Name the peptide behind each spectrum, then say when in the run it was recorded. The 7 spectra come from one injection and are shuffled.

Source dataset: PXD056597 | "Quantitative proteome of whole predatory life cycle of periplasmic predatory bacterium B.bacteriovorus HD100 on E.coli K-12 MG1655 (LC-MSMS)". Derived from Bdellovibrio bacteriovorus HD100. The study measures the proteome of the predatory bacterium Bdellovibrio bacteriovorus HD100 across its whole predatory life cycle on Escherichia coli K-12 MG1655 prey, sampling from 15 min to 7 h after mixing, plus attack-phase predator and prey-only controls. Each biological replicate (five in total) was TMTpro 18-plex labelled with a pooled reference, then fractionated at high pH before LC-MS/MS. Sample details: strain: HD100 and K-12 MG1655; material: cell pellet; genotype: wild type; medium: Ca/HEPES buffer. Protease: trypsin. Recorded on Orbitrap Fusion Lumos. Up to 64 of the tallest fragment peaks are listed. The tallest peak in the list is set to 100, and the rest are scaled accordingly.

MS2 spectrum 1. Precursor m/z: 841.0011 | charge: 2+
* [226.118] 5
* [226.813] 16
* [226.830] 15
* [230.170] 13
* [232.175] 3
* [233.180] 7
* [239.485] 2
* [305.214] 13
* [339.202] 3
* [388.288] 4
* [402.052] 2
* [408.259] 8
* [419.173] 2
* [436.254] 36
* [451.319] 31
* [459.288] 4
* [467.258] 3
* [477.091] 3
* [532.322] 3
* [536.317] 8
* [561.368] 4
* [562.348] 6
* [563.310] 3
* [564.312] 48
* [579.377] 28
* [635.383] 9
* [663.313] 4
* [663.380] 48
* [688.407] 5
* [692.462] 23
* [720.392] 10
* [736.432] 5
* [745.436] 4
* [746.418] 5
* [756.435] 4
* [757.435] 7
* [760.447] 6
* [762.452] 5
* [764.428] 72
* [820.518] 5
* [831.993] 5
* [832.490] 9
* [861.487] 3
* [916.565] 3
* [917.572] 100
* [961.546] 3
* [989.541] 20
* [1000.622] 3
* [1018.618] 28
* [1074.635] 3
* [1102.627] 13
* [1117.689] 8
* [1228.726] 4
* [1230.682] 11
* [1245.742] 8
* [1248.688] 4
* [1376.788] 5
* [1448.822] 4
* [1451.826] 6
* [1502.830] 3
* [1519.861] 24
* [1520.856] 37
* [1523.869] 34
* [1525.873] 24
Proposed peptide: [+304.2071]-MQVTPQIQK[+304.2071] 99%
Explained peaks: 451.319 y1; 579.377 y2; 692.462 y3; 820.518 y4; 917.572 y5; 459.288 y5^2; 1018.618 y6; 1117.689 y7; 1245.742 y8; 436.254 b1; 564.312 b2; 663.380 b3; 764.428 b4; 861.487 b5; 989.541 b6; 1102.627 b7; 1230.682 b8; 561.368 y2-H2O; 562.348 y2-NH3; 1228.726 y8-NH3; 746.418 b4-H2O; 408.259 a1; 536.317 a2; 635.383 a3; 736.432 a4; 961.546 a6; 1074.635 a7; 831.993 prec-H2O^2; 832.490 prec-NH3^2; 226.118 int. PQ; 339.202 int. PQI; 467.258 int. PQIQ; 305.214 tag ion
RT: 59.0 min

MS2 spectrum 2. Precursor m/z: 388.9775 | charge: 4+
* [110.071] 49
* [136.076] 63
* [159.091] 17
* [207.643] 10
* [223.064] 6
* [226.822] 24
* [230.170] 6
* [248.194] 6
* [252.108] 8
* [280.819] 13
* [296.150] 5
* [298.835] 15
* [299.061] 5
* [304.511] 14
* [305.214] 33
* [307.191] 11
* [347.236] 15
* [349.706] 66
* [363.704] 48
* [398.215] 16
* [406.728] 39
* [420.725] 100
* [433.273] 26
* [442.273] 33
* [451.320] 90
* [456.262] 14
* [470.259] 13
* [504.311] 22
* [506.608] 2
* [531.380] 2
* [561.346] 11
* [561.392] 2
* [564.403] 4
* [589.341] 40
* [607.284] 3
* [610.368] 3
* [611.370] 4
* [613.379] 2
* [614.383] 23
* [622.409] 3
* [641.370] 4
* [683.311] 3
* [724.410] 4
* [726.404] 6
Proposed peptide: [+304.2071]-HFHNVYK[+304.2071] 99%
Explained peaks: 451.320 y1; 614.383 y2; 442.273 b1; 589.341 b2; 726.404 b3; 363.704 b3^2; 420.725 b4^2; 280.819 b4^3; 470.259 b5^2; 561.346 a2; 252.108 int. HN; 110.071 imm. H; 136.076 imm. Y; 305.214 tag ion
RT: 39.6 min

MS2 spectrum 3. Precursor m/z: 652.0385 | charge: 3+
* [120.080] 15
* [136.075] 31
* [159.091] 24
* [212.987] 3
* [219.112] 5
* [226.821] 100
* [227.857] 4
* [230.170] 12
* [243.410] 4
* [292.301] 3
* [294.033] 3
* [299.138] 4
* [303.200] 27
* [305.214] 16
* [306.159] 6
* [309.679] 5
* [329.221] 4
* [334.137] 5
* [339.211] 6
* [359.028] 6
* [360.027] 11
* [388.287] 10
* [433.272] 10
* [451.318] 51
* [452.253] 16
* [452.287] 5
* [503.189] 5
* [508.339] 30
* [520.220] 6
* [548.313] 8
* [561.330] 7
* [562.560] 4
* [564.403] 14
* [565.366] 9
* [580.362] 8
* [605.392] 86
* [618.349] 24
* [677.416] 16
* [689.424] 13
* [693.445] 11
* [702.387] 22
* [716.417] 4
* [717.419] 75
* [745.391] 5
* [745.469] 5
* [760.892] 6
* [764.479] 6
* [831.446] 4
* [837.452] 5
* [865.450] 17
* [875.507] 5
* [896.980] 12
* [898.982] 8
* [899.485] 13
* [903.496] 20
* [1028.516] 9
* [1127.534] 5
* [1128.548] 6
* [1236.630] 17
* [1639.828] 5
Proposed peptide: [+304.2071]-QQGVWFADLPGK[+304.2071] 99%
Explained peaks: 451.318 y1; 508.339 y2; 605.392 y3; 303.200 y3^2; 433.272 b1; 561.330 b2; 618.349 b3; 717.419 b4; 903.496 b5; 1236.630 b8; 689.424 a4; 875.507 a5; 219.112 int. FA; 334.137 int. FAD; 520.220 int. WFAD; 120.080 imm. F; 159.091 imm. W; 305.214 tag ion
Further peaks fit a co-eluting peptide: [+304.2071]-GWPGYYYAELK[+304.2071], charge 3, m/z 652.36; its peaks: 548.313 b2; 564.403 y2; 693.445 y3; 702.387 b4; 764.479 y4; 865.450 b5; 1028.516 b6
RT: 81.4 min

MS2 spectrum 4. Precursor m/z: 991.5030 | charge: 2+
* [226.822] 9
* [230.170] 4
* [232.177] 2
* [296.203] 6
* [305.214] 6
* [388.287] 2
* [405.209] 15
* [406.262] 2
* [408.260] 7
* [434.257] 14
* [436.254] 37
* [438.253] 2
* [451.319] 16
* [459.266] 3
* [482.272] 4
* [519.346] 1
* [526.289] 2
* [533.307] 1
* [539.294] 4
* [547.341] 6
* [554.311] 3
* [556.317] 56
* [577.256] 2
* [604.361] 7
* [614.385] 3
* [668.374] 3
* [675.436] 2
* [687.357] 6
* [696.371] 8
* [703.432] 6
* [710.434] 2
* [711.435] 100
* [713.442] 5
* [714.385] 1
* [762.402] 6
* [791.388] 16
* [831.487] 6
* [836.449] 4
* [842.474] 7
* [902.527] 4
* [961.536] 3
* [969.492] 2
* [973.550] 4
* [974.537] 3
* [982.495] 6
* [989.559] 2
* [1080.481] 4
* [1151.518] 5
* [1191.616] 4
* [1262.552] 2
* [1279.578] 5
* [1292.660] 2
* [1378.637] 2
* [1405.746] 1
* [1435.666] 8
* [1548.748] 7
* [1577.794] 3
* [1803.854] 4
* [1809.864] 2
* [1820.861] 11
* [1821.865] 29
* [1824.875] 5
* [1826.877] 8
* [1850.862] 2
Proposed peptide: [+304.2071]-ELGVQASSDTIGDTER 99%
Explained peaks: 405.209 y3; 577.256 y5; 791.388 y7; 1080.481 y10; 1151.518 y11; 1279.578 y12; 1378.637 y13; 1435.666 y14; 1548.748 y15; 434.257 b1; 547.341 b2; 604.361 b3; 703.432 b4; 831.487 b5; 902.527 b6; 989.559 b7; 1191.616 b9; 1292.660 b10; 1405.746 b11; 1577.794 b13; 1262.552 y12-NH3; 406.262 a1; 519.346 a2; 675.436 a4; 982.495 prec-H2O^2; 305.214 tag ion
RT: 52.5 min

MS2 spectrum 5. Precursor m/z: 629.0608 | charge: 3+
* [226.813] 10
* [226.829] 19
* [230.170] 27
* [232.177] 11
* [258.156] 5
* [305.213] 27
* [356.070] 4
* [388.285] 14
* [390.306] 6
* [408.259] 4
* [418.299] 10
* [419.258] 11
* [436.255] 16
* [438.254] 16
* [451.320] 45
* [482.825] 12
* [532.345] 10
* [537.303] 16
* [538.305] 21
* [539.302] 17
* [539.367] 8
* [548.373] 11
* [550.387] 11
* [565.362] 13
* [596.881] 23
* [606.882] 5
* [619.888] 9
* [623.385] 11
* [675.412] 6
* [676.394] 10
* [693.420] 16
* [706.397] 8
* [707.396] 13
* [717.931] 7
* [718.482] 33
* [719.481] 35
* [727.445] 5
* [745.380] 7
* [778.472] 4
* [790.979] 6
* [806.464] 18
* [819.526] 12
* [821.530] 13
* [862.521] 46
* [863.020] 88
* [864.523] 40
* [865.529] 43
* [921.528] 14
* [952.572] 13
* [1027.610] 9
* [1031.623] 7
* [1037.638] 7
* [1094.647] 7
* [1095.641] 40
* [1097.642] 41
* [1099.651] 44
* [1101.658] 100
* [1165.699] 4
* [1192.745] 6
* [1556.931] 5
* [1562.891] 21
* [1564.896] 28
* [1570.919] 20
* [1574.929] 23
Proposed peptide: [+304.2071]-NLK[+304.2071]LDQNK[+304.2071] 99%
Explained peaks: 451.320 y1; 565.362 y2; 693.420 y3; 921.528 y5; 419.258 b1; 532.345 b2; 482.825 b3^2; 539.367 b4^2; 1192.745 b5; 596.881 b5^2; 717.931 b7^2; 675.412 y3-H2O; 676.394 y3-NH3; 623.385 prec-NH3^3; 305.213 tag ion
RT: 51.0 min

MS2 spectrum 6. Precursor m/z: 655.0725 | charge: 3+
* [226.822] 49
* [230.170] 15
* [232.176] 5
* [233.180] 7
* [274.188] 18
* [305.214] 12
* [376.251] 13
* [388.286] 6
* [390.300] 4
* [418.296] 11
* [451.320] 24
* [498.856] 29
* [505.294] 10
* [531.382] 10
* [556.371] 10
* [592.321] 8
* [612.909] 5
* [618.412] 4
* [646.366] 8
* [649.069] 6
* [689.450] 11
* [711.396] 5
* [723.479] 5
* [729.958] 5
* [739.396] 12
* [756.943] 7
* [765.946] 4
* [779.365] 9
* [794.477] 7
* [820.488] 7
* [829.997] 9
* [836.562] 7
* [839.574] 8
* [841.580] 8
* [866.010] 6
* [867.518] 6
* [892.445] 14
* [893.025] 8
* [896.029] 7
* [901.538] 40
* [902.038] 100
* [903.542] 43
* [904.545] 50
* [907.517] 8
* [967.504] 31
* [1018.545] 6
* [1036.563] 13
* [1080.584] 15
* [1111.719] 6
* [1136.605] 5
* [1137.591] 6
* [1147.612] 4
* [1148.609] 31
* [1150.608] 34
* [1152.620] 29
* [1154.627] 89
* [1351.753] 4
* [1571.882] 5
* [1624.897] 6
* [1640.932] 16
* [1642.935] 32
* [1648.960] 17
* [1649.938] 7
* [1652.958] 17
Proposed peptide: [+304.2071]-AESFIDLK[+304.2071]K[+304.2071] 99%
Explained peaks: 451.320 y1; 498.856 y3^2; 1111.719 y4; 556.371 y4^2; 612.909 y5^2; 729.958 y7^2; 794.477 y8^2; 376.251 b1; 505.294 b2; 592.321 b3; 739.396 b4; 967.504 b6; 1080.584 b7; 756.943 b8^2; 711.396 a4; 649.069 prec-H2O^3; 305.214 tag ion
Further peaks fit a co-eluting peptide: [+304.2071]-LISAMSEVR, charge 2, m/z 655.38; its peaks: 274.188 y2; 531.382 b2; 618.412 b3; 689.450 b4; 779.365 y7; 820.488 b5; 907.517 b6; 1036.563 b7
RT: 70.7 min

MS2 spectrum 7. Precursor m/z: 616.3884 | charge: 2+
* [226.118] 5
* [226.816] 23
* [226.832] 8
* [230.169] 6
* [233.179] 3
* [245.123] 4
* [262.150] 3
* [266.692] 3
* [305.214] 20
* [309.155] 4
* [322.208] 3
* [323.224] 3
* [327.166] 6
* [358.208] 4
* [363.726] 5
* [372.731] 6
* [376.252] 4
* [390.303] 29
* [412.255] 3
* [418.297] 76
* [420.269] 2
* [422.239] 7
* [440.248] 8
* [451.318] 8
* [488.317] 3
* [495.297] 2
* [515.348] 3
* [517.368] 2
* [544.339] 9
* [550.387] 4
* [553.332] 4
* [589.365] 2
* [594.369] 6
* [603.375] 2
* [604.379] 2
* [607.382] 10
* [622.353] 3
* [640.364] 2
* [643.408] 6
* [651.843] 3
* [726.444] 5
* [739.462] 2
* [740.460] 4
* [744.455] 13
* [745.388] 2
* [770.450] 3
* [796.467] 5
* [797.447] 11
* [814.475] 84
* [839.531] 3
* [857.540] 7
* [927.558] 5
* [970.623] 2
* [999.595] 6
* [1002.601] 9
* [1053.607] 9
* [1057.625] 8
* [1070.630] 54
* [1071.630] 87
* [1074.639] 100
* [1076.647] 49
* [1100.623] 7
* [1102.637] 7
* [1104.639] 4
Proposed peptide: [+304.2071]-IPQTILSR 99%
Explained peaks: 262.150 y2; 488.317 y4; 589.365 y5; 814.475 y7; 418.297 b1; 515.348 b2; 643.408 b3; 744.455 b4; 857.540 b5; 970.623 b6; 245.123 y2-NH3; 358.208 y3-NH3; 796.467 y7-H2O; 797.447 y7-NH3; 726.444 b4-H2O; 839.531 b5-H2O; 390.303 a1; 607.382 prec-H2O^2; 309.155 int. PQT-H2O; 327.166 int. PQT; 440.248 int. PQTI; 553.332 int. PQTIL; 640.364 int. PQTILS; 305.214 tag ion
RT: 65.9 min